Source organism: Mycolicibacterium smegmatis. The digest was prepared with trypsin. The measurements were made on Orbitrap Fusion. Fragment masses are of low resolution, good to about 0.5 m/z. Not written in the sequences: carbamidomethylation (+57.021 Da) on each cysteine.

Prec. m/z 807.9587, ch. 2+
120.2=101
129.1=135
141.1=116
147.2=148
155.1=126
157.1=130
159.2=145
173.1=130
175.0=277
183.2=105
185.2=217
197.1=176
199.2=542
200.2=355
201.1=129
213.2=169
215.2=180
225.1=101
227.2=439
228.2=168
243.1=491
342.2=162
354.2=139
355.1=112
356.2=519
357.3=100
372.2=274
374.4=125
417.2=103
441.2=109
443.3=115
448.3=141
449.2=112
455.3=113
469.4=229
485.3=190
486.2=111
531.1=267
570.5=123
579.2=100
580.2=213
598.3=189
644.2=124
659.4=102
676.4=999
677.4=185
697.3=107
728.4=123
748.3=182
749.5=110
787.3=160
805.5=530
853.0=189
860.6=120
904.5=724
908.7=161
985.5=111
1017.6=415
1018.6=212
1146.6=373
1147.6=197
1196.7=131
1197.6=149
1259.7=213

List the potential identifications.
#1 LLELELVEPSLGFR (near certain, 99%)

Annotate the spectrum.
y1 +R at 175.0, y5 at 579.2, y6 +P at 676.4, y7 +E at 805.5, y8 +V at 904.5, y9 +L at 1017.6, y10 +E at 1146.6, y11 +L at 1259.7, b2 +LL at 227.2, b3 +E at 356.2, b4 +L at 469.4, b5 +E at 598.3, y1-H2O at 157.1, y6-NH3 at 659.4, a2 at 199.2, a4 at 441.2, a5 at 570.5, immonium F at 120.2, b3 isotope at 357.3, y6 isotope at 677.4, y10 isotope at 1147.6

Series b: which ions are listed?
b2, b3, b4 and b5.

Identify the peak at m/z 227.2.
That peak, m/z 227.2, is b2: the first 2 residues (LL), charge 1+.

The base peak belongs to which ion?
For m/z 676.4, the assignment is y6: the last 6 residues (PSLGFR), charge 1+.

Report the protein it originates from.
O-ureido-D-serine cyclo-ligase (MSMEI_3028, I7G1A1), residues 271 to 284 (other genes whose proteins hold it: 1).